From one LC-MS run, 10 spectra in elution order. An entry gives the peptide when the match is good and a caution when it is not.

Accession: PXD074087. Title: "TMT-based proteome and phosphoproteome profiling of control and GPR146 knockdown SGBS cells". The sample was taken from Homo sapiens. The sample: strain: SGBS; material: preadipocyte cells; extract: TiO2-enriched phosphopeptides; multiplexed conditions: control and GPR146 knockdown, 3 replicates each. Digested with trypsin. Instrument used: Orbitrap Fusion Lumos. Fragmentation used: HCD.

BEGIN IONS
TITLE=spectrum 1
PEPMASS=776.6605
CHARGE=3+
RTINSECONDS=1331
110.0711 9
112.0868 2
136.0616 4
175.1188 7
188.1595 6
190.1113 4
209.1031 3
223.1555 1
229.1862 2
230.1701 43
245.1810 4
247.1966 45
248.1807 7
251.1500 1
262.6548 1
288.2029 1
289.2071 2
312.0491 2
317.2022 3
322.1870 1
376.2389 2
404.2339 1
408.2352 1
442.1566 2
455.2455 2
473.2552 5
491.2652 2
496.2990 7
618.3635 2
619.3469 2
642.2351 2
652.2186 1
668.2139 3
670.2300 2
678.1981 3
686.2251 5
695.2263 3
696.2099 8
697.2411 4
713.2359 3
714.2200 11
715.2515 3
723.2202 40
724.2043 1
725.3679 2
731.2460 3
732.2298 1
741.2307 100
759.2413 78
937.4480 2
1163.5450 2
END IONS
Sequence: (+229.16)-SSS(+79.97)PC(+57.02)RT(+79.97)PEPDNDAHLR
Assignment confidence: highly likely
Precursor error: -0.4 ppm | Bond coverage: 8 of 16 | Protein: Ubiquitin carboxyl-terminal hydrolase 20 (USP20, Q9Y2K6) | Location: 371-387
Annotated peaks: imm(H) at 110.0711 | imm(R-17) at 112.0868 | y1 at 175.1188 | whole tag at 230.1701 | y2 at 288.2029 | a1 at 289.2071 | b1 at 317.2022 | a2 at 376.2389 | b2 at 404.2339 | y3-17 at 408.2352 | b3-98 at 473.2552 | y4 at 496.2990 | y6 at 725.3679 | y8 at 937.4480 | y10 at 1163.5450

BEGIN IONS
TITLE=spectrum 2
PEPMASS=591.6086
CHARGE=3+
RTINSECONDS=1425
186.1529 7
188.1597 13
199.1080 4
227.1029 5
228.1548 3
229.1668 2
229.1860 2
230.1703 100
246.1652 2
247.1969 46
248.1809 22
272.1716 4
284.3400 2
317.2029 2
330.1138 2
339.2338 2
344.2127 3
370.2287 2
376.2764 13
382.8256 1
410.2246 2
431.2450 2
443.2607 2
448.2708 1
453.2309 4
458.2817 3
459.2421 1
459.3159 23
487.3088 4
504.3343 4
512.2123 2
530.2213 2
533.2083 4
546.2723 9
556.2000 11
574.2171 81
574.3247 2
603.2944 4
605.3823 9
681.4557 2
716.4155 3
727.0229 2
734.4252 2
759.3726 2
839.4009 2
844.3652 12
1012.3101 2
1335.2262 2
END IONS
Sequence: (+229.16)-NSDGGS(+79.97)DPETQK(+229.16)
Assignment confidence: highly likely
Precursor error: +0.5 ppm | Bond coverage: 8 of 11 | Protein: WW domain-binding protein 4 (WBP4, O75554) | Location: 257-268
Annotated peaks: whole tag at 230.1703 | b1 at 344.2127 | y1 at 376.2764 | b2 at 431.2450 | y2-17 at 487.3088 | y2 at 504.3343 | b3 at 546.2723 | b4 at 603.2944 | y3 at 605.3823 | y4-18 at 716.4155 | y4 at 734.4252 | b7-98 at 844.3652

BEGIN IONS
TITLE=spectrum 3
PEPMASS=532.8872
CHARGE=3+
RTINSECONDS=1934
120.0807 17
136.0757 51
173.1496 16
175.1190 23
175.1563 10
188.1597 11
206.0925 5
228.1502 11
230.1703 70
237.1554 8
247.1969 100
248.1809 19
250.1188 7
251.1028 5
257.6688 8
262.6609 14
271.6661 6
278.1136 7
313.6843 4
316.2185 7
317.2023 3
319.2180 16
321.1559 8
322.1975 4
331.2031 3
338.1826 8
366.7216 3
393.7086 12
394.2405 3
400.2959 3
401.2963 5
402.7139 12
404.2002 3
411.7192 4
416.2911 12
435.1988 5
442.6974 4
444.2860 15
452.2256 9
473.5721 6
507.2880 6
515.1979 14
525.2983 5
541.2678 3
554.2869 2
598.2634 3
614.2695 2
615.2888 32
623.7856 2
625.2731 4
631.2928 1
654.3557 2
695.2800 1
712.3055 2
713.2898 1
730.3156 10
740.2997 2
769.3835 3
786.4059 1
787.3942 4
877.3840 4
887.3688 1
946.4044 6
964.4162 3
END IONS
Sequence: (+229.16)-S(+79.97)RS(+79.97)FDYNYR
Assignment confidence: almost certain
Precursor error: +1.5 ppm | Bond coverage: 6 of 8 | Protein: Serine/arginine-rich splicing factor 10 (SRSF10, O75494) | Location: 131-139
Annotated peaks: imm(F) at 120.0807 | imm(Y) at 136.0757 | y1 at 175.1190 | b2-98(2+) at 228.1502 | whole tag at 230.1703 | y2-17 at 321.1559 | y2 at 338.1826 | y3-17 at 435.1988 | b5-98(2+) at 442.6974 | y3 at 452.2256 | y4-17 at 598.2634 | y4 at 615.2888 | y5-18 at 712.3055 | y5-17 at 713.2898 | y5 at 730.3156 | y6 at 877.3840 | y7-98 at 946.4044

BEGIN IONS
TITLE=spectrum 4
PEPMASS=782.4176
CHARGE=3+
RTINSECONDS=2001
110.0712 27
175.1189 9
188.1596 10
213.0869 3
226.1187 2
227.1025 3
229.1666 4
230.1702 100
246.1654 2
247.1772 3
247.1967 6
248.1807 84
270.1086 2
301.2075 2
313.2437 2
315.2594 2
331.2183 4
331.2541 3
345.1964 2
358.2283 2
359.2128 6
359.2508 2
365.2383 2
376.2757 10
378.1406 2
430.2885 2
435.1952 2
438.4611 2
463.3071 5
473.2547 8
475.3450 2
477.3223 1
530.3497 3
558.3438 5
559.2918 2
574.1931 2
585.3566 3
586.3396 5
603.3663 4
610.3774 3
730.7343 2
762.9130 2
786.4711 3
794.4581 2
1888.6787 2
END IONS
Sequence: (+229.16)-ENIK(+229.16)PNETS(+79.97)PSFSK(+229.16)
Assignment confidence: more likely than not
Other contenders: (+229.16)-ENIK(+229.16)PNET(+79.97)SPSFSK(+229.16) - less likely
Localization is not certain.
Protein: Ataxin-2 (ATXN2, Q99700) | Location: 764-777
Annotated peaks (first sequence): whole tag at 230.1702 | a1 at 331.2183 | b1 at 359.2128 | y1-17 at 359.2508 | y1 at 376.2757 | y2 at 463.3071 | b2 at 473.2547 | a3 at 558.3438 | b3 at 586.3396 | y3 at 610.3774 | y5 at 794.4581

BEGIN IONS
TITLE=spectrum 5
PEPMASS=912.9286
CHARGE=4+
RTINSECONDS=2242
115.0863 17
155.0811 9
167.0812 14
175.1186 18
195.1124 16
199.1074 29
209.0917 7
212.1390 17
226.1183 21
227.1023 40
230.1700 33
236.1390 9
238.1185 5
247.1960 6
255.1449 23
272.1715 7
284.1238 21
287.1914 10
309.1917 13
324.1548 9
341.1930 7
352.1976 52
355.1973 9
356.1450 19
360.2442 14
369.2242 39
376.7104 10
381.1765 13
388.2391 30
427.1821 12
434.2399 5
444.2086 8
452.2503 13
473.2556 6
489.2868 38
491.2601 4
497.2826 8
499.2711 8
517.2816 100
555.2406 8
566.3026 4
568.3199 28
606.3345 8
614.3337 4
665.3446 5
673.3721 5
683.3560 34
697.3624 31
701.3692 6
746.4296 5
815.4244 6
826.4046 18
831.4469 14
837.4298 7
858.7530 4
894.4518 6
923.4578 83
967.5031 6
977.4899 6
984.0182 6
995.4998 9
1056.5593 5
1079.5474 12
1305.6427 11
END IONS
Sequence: (+229.16)-GTEPS(+79.97)PGGTPQPSRPVS(+79.97)PAGPPEGVPEEAQPPR
Assignment confidence: about even
Other contenders: (+229.16)-GTEPSPGGT(+79.97)PQPSRPVS(+79.97)PAGPPEGVPEEAQPPR - less likely; (+229.16)-GTEPS(+79.97)PGGTPQPS(+79.97)RPVSPAGPPEGVPEEAQPPR - less likely; (+229.16)-GTEPSPGGT(+79.97)PQPS(+79.97)RPVSPAGPPEGVPEEAQPPR - less likely
Localization is not certain.
Protein: B-cell CLL/lymphoma 7 protein family member C (BCL7C, Q8WUZ0) | Location: 110-142
Annotated peaks (first sequence): internal PG at 155.0811 | y1 at 175.1186 | internal PP at 195.1124 | internal TP at 199.1074 | internal EP-18 at 209.0917 | internal PQ at 226.1183 | internal EP at 227.1023 | whole tag at 230.1700 | y2-17 at 255.1449 | y2 at 272.1715 | internal PEG at 284.1238 | b1 at 287.1914 | internal PPE at 324.1548 | internal PSR at 341.1930 | y3-17 at 352.1976 | internal PEE at 356.1450 | a2 at 360.2442 | y3 at 369.2242 | internal GPPE at 381.1765 | b2 at 388.2391 | internal PEEA at 427.1821 | a3 at 489.2868 | y4 at 497.2826 | b3-18 at 499.2711 | b3 at 517.2816 | internal PEEAQ at 555.2406 | internal PQPSR at 566.3026 | y5 at 568.3199 | b4 at 614.3337 | b5-98 at 683.3560 | y6 at 697.3624 | y7 at 826.4046 | b7-98 at 837.4298 | b8-98 at 894.4518 | y8 at 923.4578 | b9-98 at 995.4998 | y10 at 1079.5474 | y12 at 1305.6427

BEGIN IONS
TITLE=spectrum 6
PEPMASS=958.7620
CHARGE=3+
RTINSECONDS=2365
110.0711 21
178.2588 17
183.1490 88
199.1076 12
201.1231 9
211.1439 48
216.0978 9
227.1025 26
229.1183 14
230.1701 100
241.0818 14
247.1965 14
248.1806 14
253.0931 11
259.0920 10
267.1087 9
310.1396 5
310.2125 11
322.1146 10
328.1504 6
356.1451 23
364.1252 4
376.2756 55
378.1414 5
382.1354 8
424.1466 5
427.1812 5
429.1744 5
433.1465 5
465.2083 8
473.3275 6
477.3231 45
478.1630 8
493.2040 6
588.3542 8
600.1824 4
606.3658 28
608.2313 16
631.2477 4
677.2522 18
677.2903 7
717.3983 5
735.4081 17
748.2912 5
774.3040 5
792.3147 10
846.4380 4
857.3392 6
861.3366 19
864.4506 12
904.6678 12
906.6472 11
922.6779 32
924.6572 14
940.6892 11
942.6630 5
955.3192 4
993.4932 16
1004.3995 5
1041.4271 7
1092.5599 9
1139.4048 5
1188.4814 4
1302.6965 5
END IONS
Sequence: (+42.01)-AAPEEHDS(+79.97)PTEASQPIVEEEETK(+229.16)
Assignment confidence: highly likely
Precursor error: -1.8 ppm | Bond coverage: 10 of 22 | Protein: Probable ATP-dependent RNA helicase DDX47 (DDX47, Q9H0S4) | Location: 2-24
Annotated peaks: imm(H) at 110.0711 | whole tag at 230.1701 | internal PTE-18 at 310.1396 | internal PIV at 310.2125 | internal PTE at 328.1504 | internal PEE at 356.1451 | internal EHD-18 at 364.1252 | y1 at 376.2756 | internal EHD at 382.1354 | internal APEE at 427.1812 | y2 at 477.3231 | internal PEEH at 493.2040 | y3-18 at 588.3542 | y3 at 606.3658 | internal PEEHD at 608.2313 | b6 at 677.2903 | y4-18 at 717.3983 | y4 at 735.4081 | b7-18 at 774.3040 | b7 at 792.3147 | y5-18 at 846.4380 | b8-98 at 861.3366 | y5 at 864.4506 | y6 at 993.4932 | y7 at 1092.5599 | b10-18 at 1139.4048 | b11-98 at 1188.4814 | y9 at 1302.6965

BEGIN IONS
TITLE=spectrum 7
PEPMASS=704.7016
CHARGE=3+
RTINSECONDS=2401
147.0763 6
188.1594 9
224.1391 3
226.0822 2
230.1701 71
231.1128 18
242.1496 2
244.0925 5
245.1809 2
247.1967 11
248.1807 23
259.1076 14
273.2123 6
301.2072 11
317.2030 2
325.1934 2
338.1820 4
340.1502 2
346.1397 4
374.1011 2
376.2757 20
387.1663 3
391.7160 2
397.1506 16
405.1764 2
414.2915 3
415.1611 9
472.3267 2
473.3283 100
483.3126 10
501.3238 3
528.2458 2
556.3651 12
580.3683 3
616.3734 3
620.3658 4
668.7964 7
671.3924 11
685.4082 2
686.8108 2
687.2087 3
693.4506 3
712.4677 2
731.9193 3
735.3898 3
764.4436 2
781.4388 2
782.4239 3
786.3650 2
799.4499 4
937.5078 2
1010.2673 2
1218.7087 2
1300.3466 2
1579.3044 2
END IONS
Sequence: (+229.16)-ALS(+79.97)PLPTRTT(+79.97)PDPK(+229.16)
Assignment confidence: about even
Other contenders: (+229.16)-ALS(+79.97)PLPTRT(+79.97)TPDPK(+229.16) - less likely; (+229.16)-ALSPLPTRT(+79.97)T(+79.97)PDPK(+229.16) - less likely; (+229.16)-ALSPLPT(+79.97)RTT(+79.97)PDPK(+229.16) - less likely
Localization is not certain.
Protein: Pleckstrin homology-like domain family B member 1 (PHLDB1, Q86UU1) | Location: 468-481
Annotated peaks (first sequence): whole tag at 230.1701 | a1 at 273.2123 | b1 at 301.2072 | y1 at 376.2757 | b2 at 414.2915 | y2 at 473.3283 | b3-98 at 483.3126 | b4-98 at 580.3683 | y4 at 685.4082 | b5-98 at 693.4506

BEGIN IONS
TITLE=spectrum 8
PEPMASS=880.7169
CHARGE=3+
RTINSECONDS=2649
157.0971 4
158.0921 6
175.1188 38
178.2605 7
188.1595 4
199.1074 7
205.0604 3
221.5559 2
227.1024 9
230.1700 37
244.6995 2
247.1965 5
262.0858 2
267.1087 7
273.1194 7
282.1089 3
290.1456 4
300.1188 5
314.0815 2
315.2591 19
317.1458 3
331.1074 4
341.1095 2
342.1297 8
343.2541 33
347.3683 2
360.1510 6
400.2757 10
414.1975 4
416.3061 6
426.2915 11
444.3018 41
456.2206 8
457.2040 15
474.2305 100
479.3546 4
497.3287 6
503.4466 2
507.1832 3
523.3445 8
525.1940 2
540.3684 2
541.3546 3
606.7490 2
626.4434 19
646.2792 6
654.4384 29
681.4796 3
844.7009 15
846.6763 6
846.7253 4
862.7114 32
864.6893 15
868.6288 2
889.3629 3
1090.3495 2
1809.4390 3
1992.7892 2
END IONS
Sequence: (+229.16)-LTPLPEDNS(+79.97)M(+15.99)NVDQDGDPSDR
Assignment confidence: highly likely
Precursor error: +1.0 ppm | Bond coverage: 9 of 20 | Protein: DNA-dependent protein kinase catalytic subunit (PRKDC, P78527) | Location: 3197-3217
Annotated peaks: y1-17 at 158.0921 | y1 at 175.1188 | internal TP at 199.1074 | internal PE at 227.1024 | whole tag at 230.1700 | internal M(+15.99)N at 262.0858 | y2-17 at 273.1194 | internal DPS-18 at 282.1089 | y2 at 290.1456 | internal DPS at 300.1188 | a1 at 315.2591 | internal PED at 342.1297 | b1 at 343.2541 | y3-17 at 360.1510 | a2 at 416.3061 | b2-18 at 426.2915 | b2 at 444.3018 | y4-18 at 456.2206 | y4-17 at 457.2040 | y4 at 474.2305 | b3-18 at 523.3445 | b3 at 541.3546 | a4 at 626.4434 | y6 at 646.2792 | b4 at 654.4384 | y8 at 889.3629

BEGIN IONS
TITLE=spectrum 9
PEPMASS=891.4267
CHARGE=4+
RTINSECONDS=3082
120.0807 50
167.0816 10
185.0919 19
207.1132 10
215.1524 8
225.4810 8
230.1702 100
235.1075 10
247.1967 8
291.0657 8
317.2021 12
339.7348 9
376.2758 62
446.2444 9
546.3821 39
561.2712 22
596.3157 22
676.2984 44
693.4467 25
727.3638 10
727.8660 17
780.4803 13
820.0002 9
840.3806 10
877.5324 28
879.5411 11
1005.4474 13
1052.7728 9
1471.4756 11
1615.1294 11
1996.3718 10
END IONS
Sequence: (+229.16)-SEDDSAK(+229.16)FDS(+79.97)NEEDSASVFSPSFGLK(+229.16)
Assignment confidence: about even
Other contenders: (+229.16)-SEDDSAK(+229.16)FDSNEEDSASVFS(+79.97)PSFGLK(+229.16) - less likely; (+229.16)-SEDDSAK(+229.16)FDSNEEDS(+79.97)ASVFSPSFGLK(+229.16) - less likely; (+229.16)-SEDDSAK(+229.16)FDSNEEDSAS(+79.97)VFSPSFGLK(+229.16) - less likely
Localization is not certain.
Protein: DNA topoisomerase 2-beta (TOP2B, Q02880) | Location: 1457-1482
Annotated peaks (first sequence): imm(F) at 120.0807 | internal SP-18 at 167.0816 | internal SP at 185.0919 | internal FS-28 at 207.1132 | whole tag at 230.1702 | internal FS at 235.1075 | b1 at 317.2021 | y1 at 376.2758 | b2 at 446.2444 | y3 at 546.3821 | b3 at 561.2712 | b7(2+) at 596.3157 | b4 at 676.2984 | y4 at 693.4467 | b9(2+) at 727.3638 | b9(2+) iso1 at 727.8660 | y5 at 780.4803 | y6 at 877.5324 | b14-98(2+) at 1005.4474

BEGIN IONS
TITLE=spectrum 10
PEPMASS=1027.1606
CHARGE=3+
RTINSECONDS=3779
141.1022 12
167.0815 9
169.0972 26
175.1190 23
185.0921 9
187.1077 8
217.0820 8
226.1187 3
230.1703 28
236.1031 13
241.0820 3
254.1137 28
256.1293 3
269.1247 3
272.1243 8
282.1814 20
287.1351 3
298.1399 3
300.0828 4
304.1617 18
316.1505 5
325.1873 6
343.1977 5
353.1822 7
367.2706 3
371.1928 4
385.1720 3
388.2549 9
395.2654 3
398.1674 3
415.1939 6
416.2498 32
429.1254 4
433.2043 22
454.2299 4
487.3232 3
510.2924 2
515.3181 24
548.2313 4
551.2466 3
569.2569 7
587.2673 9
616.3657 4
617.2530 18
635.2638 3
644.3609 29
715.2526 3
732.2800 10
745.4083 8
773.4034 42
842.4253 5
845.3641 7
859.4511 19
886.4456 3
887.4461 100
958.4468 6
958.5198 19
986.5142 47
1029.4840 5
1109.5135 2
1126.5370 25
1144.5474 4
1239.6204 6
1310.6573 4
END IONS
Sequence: (+229.16)-WVEENVPSSVTDVALPALLDS(+79.97)DEER
Assignment confidence: almost certain
Precursor error: -1.2 ppm | Bond coverage: 10 of 24 | Protein: Transmembrane protein 87A (TMEM87A, Q8NBN3) | Location: 520-544
Annotated peaks: internal PA-28 at 141.1022 | internal PS-18 at 167.0815 | internal PA at 169.0972 | y1 at 175.1190 | internal PS at 185.0921 | internal SV at 187.1077 | internal TD at 217.0820 | whole tag at 230.1703 | internal PSS-18 at 254.1137 | internal PSS at 272.1243 | internal ALP at 282.1814 | y2-17 at 287.1351 | internal VTD-18 at 298.1399 | y2 at 304.1617 | internal VTD at 316.1505 | internal VPSS at 371.1928 | a1 at 388.2549 | internal LPAL at 395.2654 | y3-18 at 415.1939 | b1 at 416.2498 | y3 at 433.2043 | a2 at 487.3232 | internal PALLD at 510.2924 | b2 at 515.3181 | y4 at 548.2313 | internal PSSVTD at 587.2673 | a3 at 616.3657 | y5-98 at 617.2530 | b3 at 644.3609 | y6-98 at 732.2800 | a4 at 745.4083 | b4 at 773.4034 | y7-98 at 845.3641 | a5 at 859.4511 | b5 at 887.4461 | y8-98 at 958.4468 | a6 at 958.5198 | b6 at 986.5142 | y9-98 at 1029.4840 | y10-98 at 1126.5370 | b9-18 at 1239.6204 | y12-98 at 1310.6573